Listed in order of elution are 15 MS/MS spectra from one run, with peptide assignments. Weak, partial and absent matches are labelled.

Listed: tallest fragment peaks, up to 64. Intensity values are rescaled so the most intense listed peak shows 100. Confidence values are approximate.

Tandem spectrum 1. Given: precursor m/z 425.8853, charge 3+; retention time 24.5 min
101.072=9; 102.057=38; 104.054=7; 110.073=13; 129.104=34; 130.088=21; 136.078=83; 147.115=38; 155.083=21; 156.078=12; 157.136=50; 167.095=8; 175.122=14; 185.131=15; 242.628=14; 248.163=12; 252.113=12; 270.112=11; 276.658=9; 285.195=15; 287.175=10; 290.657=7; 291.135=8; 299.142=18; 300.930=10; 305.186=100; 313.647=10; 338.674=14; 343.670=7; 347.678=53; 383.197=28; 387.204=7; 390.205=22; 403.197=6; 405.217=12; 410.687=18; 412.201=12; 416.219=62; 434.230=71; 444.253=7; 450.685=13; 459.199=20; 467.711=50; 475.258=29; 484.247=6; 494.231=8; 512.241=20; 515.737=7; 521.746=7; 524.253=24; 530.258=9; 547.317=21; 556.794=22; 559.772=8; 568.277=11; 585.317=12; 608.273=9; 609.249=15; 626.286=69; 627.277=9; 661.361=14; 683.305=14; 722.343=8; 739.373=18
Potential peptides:
#1 YYVAH[Carbamidomethyl]QANPR - 55%
Annotation:
m/z 101.07: imm. Q
m/z 110.07: imm. H
m/z 136.08: imm. Y
m/z 175.12: y1
m/z 299.14: a2
m/z 390.21: y6 2+
m/z 475.26: y8 2+
m/z 494.23: b8-NH3 2+
m/z 556.79: y9 2+
m/z 585.32: y5

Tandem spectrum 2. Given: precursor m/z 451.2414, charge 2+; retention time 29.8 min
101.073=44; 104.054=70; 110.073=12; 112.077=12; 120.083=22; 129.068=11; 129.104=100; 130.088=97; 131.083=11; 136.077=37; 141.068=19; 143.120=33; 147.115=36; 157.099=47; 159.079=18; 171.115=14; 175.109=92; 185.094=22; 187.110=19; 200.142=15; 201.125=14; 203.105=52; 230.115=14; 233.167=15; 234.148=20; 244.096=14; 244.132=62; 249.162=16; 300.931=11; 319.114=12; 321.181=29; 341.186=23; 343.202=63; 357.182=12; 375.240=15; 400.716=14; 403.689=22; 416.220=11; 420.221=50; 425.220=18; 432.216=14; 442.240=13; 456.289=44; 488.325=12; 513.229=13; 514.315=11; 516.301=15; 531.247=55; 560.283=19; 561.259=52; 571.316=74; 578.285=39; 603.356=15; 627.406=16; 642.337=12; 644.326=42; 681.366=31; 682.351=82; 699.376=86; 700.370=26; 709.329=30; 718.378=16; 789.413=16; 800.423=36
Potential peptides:
#1 TTQDLVD[Dehydrated]K - 90%
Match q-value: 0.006 | Order not fixed by the main ion series: none
Annotation:
m/z 101.07: imm. Q
m/z 129.10: y1-H2O
m/z 130.09: y1-NH3
m/z 147.12: y1
m/z 175.11: a2
m/z 185.09: b2-H2O
m/z 203.11: b2
m/z 230.12: int. TQ
m/z 244.10: int. QD
m/z 244.13: y2
m/z 341.19: y6-H2O 2+
m/z 343.20: y3
m/z 357.18: int. QDL
m/z 400.72: y7 2+
m/z 442.24: precursor-H2O 2+
m/z 456.29: y4
m/z 571.32: y5
m/z 681.37: y6-H2O
m/z 682.35: y6-NH3
m/z 699.38: y6
m/z 800.42: y7

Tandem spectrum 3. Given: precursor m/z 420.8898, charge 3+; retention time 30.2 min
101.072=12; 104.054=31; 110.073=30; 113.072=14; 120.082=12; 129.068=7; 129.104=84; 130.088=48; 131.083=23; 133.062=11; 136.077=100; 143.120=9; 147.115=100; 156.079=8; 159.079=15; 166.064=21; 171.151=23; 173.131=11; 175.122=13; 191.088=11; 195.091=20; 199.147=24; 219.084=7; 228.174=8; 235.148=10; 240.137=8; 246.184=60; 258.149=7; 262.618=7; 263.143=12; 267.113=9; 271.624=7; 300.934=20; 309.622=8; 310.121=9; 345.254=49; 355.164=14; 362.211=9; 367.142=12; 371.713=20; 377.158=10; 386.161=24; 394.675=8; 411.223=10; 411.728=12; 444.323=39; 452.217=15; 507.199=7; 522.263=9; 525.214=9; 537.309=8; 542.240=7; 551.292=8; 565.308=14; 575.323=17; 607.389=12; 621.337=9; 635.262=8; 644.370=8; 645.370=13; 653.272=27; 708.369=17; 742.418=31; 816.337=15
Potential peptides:
#1 GTGHGDQYVVVK as its M+1 isotope - 99%
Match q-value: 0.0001 | Protein match: Chaperone protein DnaJ (C122C_0303, A0A9Q3SXK0) | Order not fixed by the main ion series: G1-T2, G3-D6
Annotation:
m/z 101.07: imm. Q
m/z 110.07: imm. H
m/z 129.10: y1-H2O
m/z 130.09: y1-NH3
m/z 131.08: a2
m/z 136.08: imm. Y
m/z 147.12: y1
m/z 159.08: b2
m/z 171.15: int. VV-CO
m/z 173.13: y3 2+
m/z 195.09: int. GH
m/z 199.15: int. VV
m/z 228.17: y2-H2O
m/z 235.15: int. YV-CO
m/z 246.18: y2
m/z 263.14: int. YV
m/z 310.12: int. HGD
m/z 345.25: y3
m/z 362.21: int. YVV
m/z 367.14: int. GHGD
m/z 444.32: y4
m/z 507.20: b6-H2O
m/z 525.21: b6
m/z 551.29: y10 2+
m/z 607.39: y5
m/z 635.26: b7-H2O
m/z 653.27: b7
m/z 816.34: b8

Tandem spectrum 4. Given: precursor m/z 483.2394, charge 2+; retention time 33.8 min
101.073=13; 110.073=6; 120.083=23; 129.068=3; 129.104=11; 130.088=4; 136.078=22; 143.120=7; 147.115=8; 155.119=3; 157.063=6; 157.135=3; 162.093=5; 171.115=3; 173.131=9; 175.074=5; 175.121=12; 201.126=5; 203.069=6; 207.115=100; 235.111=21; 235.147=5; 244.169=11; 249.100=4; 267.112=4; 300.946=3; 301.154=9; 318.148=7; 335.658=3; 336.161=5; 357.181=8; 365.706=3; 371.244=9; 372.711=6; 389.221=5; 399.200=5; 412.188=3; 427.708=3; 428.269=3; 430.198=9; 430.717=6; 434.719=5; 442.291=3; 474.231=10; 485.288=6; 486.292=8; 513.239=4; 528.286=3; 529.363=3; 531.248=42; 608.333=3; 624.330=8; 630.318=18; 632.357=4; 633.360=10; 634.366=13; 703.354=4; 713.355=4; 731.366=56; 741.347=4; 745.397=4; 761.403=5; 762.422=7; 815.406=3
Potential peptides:
#1 SFTVTEN[Ammonia-loss]GK - 70%
Annotation:
m/z 120.08: imm. F
m/z 129.10: y1-H2O
m/z 130.09: y1-NH3
m/z 147.12: y1
m/z 173.13: int. TV-CO
m/z 201.13: int. TV
m/z 207.12: a2
m/z 235.11: b2
m/z 301.15: y3
m/z 318.15: b3-H2O
m/z 336.16: b3
m/z 357.18: y7-H2O 2+
m/z 412.19: y4-H2O
m/z 430.20: y4
m/z 430.72: y8-H2O 2+
m/z 474.23: precursor-H2O 2+
m/z 513.24: y5-H2O
m/z 531.25: y5
m/z 630.32: y6
m/z 713.36: y7-H2O
m/z 731.37: y7

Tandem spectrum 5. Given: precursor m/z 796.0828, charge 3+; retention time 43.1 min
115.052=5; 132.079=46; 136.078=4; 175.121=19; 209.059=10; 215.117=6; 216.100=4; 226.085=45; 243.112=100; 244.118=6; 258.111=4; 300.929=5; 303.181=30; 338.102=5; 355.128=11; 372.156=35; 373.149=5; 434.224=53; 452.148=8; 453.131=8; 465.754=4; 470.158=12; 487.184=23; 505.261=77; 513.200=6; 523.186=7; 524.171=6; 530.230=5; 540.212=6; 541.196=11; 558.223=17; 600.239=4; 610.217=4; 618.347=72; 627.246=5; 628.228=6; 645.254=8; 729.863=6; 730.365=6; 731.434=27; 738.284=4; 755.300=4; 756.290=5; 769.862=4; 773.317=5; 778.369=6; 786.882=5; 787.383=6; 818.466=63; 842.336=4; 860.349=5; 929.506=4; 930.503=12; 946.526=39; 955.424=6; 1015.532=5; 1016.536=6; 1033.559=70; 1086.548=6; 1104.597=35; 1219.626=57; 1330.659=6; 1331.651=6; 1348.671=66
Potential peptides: no reliable match

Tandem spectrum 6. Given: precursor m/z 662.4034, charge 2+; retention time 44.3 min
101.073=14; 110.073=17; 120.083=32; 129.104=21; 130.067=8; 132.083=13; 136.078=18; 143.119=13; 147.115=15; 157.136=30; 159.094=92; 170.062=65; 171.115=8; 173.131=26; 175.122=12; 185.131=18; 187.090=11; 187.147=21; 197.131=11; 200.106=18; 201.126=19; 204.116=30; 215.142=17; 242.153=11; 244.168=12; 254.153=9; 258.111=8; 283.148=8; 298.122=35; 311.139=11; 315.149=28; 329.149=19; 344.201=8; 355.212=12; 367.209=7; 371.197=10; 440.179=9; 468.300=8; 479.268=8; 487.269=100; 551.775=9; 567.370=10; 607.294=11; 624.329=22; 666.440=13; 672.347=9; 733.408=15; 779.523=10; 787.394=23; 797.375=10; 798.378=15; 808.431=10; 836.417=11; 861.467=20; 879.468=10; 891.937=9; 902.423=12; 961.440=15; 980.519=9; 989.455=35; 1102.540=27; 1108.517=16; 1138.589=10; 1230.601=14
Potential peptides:
#1 SLTNQLVVLHAK as its M+1 isotope - 90%
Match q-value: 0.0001 | Protein match: PASTA domain-containing protein (KIJ12_08555, A0A9Q3SZ38) | Order not fixed by the main ion series: S1-L2, T3-Q5, H10-A11
Annotation:
m/z 101.07: imm. Q
m/z 110.07: imm. H
m/z 129.10: y1-H2O
m/z 147.12: y1
m/z 173.13: a2
m/z 201.13: b2
m/z 355.21: y3
m/z 468.30: y4
m/z 567.37: y5
m/z 666.44: y6
m/z 779.52: y7

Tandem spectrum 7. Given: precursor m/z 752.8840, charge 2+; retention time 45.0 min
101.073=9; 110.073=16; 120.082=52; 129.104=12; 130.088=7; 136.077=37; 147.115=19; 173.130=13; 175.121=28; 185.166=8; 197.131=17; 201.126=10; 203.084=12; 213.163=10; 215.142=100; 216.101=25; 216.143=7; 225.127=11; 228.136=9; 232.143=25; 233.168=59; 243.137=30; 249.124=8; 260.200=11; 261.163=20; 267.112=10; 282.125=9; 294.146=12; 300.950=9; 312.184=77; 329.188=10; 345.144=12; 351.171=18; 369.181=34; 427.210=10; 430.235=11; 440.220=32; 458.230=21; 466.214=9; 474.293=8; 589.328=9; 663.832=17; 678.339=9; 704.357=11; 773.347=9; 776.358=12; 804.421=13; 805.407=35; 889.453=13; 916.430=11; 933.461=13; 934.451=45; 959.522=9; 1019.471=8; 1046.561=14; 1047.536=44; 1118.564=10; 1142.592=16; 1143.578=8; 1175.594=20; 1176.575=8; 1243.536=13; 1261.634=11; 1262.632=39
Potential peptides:
#1 EISGALETDN[Deamidated]DVIK - 98%
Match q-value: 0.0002 | Order not fixed by the main ion series: E1-I2, D11-V12
Annotation:
m/z 129.10: y1-H2O
m/z 130.09: y1-NH3
m/z 147.12: y1
m/z 173.13: int. IS-CO
m/z 185.17: int. VI-CO
m/z 201.13: int. IS
m/z 213.16: int. VI
m/z 215.14: a2
m/z 216.10: int. SGA
m/z 216.14: a2 isotope
m/z 225.13: b2-H2O
m/z 243.14: b2
m/z 260.20: y2
m/z 329.19: int. ISGA
m/z 369.18: b4-H2O
m/z 430.24: a5
m/z 440.22: b5-H2O
m/z 458.23: b5
m/z 474.29: y4
m/z 589.33: y5
m/z 704.36: y6
m/z 805.41: y7
m/z 916.43: b9
m/z 934.45: y8
m/z 1047.54: y9
m/z 1118.56: y10
m/z 1175.59: y11
m/z 1262.63: y12

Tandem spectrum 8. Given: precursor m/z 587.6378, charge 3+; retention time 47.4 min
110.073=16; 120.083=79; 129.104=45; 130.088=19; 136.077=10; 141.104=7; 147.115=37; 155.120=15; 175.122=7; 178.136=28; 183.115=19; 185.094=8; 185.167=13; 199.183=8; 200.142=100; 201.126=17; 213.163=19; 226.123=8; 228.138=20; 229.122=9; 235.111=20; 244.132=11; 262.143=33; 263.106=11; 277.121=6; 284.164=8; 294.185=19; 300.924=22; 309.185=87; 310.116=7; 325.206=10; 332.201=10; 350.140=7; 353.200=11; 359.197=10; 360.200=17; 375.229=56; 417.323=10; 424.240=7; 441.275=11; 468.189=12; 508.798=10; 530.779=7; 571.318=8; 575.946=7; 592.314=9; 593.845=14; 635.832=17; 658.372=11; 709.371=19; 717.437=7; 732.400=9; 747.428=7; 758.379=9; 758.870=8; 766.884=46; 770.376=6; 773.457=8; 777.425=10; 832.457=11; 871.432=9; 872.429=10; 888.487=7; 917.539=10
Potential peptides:
#1 NIDFSYDKNQQLFK as its M+1 isotope - 98%
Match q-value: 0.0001 | Protein match: Duplicated ATPase component MtsB of energizing module of methionine-regulated ECF transporter (C122C_1589, A0ABM9V774) | Order not fixed by the main ion series: N1-I2, Y6-K8, Q10-L12
Annotation:
m/z 120.08: imm. F
m/z 129.10: y1-H2O
m/z 130.09: y1-NH3
m/z 136.08: imm. Y
m/z 147.12: y1
m/z 200.14: a2
m/z 228.14: b2
m/z 294.19: y2
m/z 332.20: y5 2+
m/z 350.14: int. DFS
m/z 592.31: y9 2+
m/z 635.83: y10 2+
m/z 709.37: y11 2+
m/z 758.38: y12-NH3 2+
m/z 766.88: y12 2+
m/z 777.43: y6

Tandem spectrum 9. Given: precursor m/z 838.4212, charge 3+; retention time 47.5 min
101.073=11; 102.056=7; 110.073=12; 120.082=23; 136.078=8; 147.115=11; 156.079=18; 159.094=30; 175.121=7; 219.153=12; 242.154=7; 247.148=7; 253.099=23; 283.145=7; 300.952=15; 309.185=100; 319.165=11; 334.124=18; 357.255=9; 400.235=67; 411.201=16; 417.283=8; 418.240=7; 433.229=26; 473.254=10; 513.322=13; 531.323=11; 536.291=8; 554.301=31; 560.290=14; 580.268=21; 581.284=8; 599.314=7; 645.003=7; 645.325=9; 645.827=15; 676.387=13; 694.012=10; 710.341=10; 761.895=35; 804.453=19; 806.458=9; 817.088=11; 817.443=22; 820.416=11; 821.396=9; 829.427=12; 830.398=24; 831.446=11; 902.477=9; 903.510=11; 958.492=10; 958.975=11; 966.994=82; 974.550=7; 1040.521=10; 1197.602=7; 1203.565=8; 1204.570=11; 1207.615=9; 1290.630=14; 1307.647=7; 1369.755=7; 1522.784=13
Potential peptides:
#1 VFWM[Oxidation]PNAQPIDGTHASAISPSNR as its M+1 isotope - 90%
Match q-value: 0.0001 | Order not fixed by the main ion series: V1-F2, P5-Q8, P9-D11, G12-H14, S16-I18, P20-N22
Annotation:
m/z 101.07: imm. Q
m/z 110.07: imm. H
m/z 120.08: imm. F
m/z 159.09: imm. W
m/z 175.12: y1
m/z 219.15: a2
m/z 247.15: b2
m/z 283.15: int. PNA
m/z 433.23: b3
m/z 473.25: y4
m/z 560.29: y5
m/z 580.27: b4
m/z 599.31: y12 2+
m/z 694.01: y20 3+
m/z 761.90: y15 2+
m/z 831.45: y8
m/z 902.48: y9
m/z 966.99: y19 2+
m/z 1040.52: y20 2+
m/z 1522.78: y15

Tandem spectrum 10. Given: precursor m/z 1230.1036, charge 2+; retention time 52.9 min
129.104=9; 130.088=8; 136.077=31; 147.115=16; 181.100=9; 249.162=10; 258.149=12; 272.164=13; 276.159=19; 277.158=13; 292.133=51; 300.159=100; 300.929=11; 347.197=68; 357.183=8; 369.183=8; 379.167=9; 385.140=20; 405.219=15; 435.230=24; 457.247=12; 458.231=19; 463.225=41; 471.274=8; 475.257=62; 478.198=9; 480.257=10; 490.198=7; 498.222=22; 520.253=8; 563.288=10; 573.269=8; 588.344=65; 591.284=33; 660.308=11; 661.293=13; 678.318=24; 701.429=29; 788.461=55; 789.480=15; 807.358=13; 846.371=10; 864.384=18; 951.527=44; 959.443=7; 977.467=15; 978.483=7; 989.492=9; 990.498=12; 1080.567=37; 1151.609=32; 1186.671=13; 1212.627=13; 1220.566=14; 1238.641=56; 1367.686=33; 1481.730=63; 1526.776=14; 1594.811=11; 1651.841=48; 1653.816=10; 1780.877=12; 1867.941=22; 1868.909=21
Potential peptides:
#1 ADIYQSEGLNESAEYSLLQAEK as its M+1 isotope - 99%
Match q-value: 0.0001 | Order not fixed by the main ion series: A1-I3
Annotation:
m/z 129.10: y1-H2O
m/z 130.09: y1-NH3
m/z 136.08: imm. Y
m/z 147.12: y1
m/z 249.16: int. IY-CO
m/z 258.15: y2-H2O
m/z 272.16: a3
m/z 276.16: y2
m/z 277.16: int. IY
m/z 292.13: int. YQ
m/z 300.16: b3
m/z 347.20: y3
m/z 357.18: int. LNE
m/z 379.17: int. YQS
m/z 405.22: int. IYQ
m/z 435.23: a4
m/z 457.25: y4-H2O
m/z 458.23: y4-NH3
m/z 463.23: b4
m/z 475.26: y4
m/z 563.29: a5
m/z 573.27: b5-H2O
m/z 588.34: y5
m/z 591.28: b5
m/z 660.31: b6-H2O
m/z 661.29: b6-NH3
m/z 678.32: b6
m/z 701.43: y6
m/z 788.46: y7
m/z 807.36: b7
m/z 846.37: b8-H2O
m/z 864.38: b8
m/z 951.53: y8
m/z 977.47: b9
m/z 989.49: y18-H2O 2+
m/z 1080.57: y9
m/z 1151.61: y10
m/z 1220.57: b11
m/z 1238.64: y11
m/z 1367.69: y12
m/z 1481.73: y13
m/z 1594.81: y14
m/z 1651.84: y15
m/z 1780.88: y16

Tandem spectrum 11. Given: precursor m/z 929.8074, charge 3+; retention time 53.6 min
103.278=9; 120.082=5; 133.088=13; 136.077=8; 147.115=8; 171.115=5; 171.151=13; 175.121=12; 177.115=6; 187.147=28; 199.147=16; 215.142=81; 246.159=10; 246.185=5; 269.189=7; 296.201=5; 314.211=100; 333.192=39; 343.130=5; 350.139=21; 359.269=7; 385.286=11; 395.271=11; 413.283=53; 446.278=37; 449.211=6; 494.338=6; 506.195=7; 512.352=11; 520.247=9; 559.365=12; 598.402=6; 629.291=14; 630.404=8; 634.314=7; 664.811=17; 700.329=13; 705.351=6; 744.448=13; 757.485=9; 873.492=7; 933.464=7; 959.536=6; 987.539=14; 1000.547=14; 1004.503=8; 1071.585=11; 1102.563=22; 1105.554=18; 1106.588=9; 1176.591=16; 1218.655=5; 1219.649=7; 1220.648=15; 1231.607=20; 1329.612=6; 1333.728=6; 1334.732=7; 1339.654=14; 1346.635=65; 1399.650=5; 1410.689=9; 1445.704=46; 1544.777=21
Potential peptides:
#1 AVLEMVHQSM[Oxidation]DAAVAFAN[Deamidated]GETPAIAVK - 65%
#2 AVLEM[Oxidation]VHQSMDAAVAFAN[Deamidated]GETPAIAVK - 20%
Annotation (best match):
m/z 120.08: imm. F
m/z 147.12: y1
m/z 171.12: b2
m/z 246.19: y2
m/z 413.28: y4-NH3
m/z 598.40: y6
m/z 629.29: b11 2+
m/z 664.81: b12 2+
m/z 700.33: b13 2+
m/z 1000.55: y10
m/z 1004.50: y20 2+
m/z 1071.59: y11
m/z 1218.66: y12
m/z 1219.65: y12 isotope
m/z 1399.65: b13

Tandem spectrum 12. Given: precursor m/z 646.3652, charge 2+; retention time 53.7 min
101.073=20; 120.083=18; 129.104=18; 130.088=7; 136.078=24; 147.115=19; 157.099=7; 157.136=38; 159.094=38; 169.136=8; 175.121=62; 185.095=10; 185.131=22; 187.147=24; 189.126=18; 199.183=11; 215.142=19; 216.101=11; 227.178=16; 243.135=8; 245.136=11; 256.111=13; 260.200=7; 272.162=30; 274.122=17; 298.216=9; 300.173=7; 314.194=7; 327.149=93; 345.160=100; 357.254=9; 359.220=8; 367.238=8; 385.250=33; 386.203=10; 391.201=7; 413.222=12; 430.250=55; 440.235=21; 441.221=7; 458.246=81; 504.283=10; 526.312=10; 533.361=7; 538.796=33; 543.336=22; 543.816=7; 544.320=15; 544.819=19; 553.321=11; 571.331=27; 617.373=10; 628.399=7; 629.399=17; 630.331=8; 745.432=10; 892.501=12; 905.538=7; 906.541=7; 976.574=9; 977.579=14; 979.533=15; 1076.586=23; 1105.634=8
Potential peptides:
#1 LTPSFQILTDR as its M+1 isotope - 99%
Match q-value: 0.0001 | Protein match: YitT family protein (C122C_1459, A0A9Q3SVR9) | Order not fixed by the main ion series: L1-T2, T9-D10
Annotation:
m/z 101.07: imm. Q
m/z 120.08: imm. F
m/z 175.12: y1
m/z 187.15: a2
m/z 215.14: b2
m/z 391.20: y3
m/z 504.28: y4
m/z 538.80: y9 2+
m/z 617.37: y5
m/z 745.43: y6
m/z 892.50: y7
m/z 979.53: y8
m/z 1076.59: y9

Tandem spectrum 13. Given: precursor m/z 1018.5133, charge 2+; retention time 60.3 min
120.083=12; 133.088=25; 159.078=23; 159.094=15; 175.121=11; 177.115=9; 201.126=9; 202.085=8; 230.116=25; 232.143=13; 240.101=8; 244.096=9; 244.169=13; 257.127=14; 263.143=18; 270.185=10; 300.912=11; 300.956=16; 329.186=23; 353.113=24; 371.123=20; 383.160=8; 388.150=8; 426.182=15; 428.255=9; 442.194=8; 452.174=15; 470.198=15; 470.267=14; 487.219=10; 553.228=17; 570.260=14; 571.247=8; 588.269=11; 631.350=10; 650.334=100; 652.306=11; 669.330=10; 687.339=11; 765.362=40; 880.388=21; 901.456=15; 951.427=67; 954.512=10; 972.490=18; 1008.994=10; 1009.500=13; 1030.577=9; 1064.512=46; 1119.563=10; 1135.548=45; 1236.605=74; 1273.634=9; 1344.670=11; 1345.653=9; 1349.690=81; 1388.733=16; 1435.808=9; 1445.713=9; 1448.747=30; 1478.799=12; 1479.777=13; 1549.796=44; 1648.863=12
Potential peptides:
#1 SNN[Deamidated]AVTVLTAIADDPTGYGR - 60%
#2 SN[Deamidated]NAVTVLTAIADDPTGYGR - 30%
Annotation (best match):
m/z 159.08: int. TG
m/z 175.12: y1
m/z 201.13: int. VT
m/z 202.09: b2
m/z 232.14: y2
m/z 371.12: b4-NH3
m/z 388.15: b4
m/z 470.20: b5-NH3
m/z 487.22: b5
m/z 570.26: b6-H2O
m/z 571.25: b6-NH3
m/z 588.27: b6
m/z 650.33: y6
m/z 669.33: b7-H2O
m/z 687.34: b7
m/z 765.36: y7
m/z 880.39: y8
m/z 951.43: y9
m/z 1009.50: precursor-H2O 2+
m/z 1064.51: y10
m/z 1135.55: y11
m/z 1236.61: y12
m/z 1349.69: y13
m/z 1448.75: y14
m/z 1549.80: y15
m/z 1648.86: y16

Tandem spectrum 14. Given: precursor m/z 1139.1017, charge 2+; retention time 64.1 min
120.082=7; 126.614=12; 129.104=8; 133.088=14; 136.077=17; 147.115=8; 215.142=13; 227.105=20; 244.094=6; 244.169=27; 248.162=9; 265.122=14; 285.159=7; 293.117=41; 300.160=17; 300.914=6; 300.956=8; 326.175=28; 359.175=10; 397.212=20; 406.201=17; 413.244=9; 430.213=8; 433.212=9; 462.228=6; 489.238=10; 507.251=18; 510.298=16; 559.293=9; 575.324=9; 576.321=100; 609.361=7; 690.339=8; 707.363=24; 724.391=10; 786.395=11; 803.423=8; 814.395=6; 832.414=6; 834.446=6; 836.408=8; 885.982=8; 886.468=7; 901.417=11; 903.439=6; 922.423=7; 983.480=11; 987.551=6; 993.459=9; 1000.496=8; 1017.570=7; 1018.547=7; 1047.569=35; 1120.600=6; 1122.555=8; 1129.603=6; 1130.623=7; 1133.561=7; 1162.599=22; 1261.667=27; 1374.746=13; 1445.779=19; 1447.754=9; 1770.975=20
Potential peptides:
#1 YELTPEVAIVDPEFVMTVPK - 99%
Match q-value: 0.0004 | Protein match: Aldehyde-alcohol dehydrogenase (adhE, A0AB35G039) | Cleavage: one end was not made by the enzyme | Order not fixed by the main ion series: Y1-E2, P5-V7, P12-V15, M16-V18
Annotation:
m/z 120.08: imm. F
m/z 129.10: y1-H2O
m/z 136.08: imm. Y
m/z 147.12: y1
m/z 244.17: y2
m/z 265.12: a2
m/z 293.12: b2
m/z 300.16: int. EVA
m/z 326.18: int. PEV
m/z 397.21: int. PEVA
m/z 406.20: b3
m/z 413.24: int. EVAI
m/z 489.24: b4-H2O
m/z 507.25: b4
m/z 510.30: int. PEVAI
m/z 575.32: y5
m/z 832.41: b7
m/z 885.98: y16 2+
m/z 1047.57: y9
m/z 1162.60: y10
m/z 1261.67: y11
m/z 1374.75: y12
m/z 1445.78: y13
m/z 1770.98: y16

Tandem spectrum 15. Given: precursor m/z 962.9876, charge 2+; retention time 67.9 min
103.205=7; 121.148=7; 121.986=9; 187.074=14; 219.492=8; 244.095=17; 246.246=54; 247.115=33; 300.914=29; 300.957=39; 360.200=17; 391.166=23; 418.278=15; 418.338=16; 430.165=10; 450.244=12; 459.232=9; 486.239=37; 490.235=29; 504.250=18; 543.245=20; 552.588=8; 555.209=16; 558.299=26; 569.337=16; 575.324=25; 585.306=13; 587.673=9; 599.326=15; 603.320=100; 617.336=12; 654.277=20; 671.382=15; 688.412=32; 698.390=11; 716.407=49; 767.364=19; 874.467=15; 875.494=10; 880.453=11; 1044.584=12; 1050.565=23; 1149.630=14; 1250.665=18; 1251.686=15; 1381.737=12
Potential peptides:
#1 DAGADLMTVIDSATIATMK as its M+1 isotope - 90%
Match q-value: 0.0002 | Order not fixed by the main ion series: D1-A2, A4-D5, I10-I15, A16-K19
Annotation:
m/z 187.07: b2
m/z 244.10: b3
m/z 430.17: b5
m/z 450.24: y4
m/z 543.25: b6
m/z 575.32: y11 2+
m/z 617.34: y12-NH3 2+
m/z 1050.57: y10
m/z 1149.63: y11
m/z 1250.67: y12
m/z 1381.74: y13

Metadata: Recorded for this sample: material: bacterial cells; medium: meat simulation medium; time: exponential growth phase. The digestion used trypsin. MS/MS on Q Exactive HF-X, fragmentation by HCD.